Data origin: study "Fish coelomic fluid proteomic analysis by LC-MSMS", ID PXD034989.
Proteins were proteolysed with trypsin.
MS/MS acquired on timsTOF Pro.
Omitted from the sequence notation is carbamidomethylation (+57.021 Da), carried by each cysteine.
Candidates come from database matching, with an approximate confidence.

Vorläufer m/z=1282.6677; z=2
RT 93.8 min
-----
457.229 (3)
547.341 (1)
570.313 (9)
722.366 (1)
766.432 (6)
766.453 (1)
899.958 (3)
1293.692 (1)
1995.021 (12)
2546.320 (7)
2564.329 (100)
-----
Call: IDIDIPVPADEIPGGADSEISLSLK (confidence 0.60)
Ion assignments: 2564.33 [precursor] | 1995.02 [y20] | 570.31 [b5] | 766.43 [b7] | 899.96 [y18++] | 457.23 [b4] | 547.34 [y5]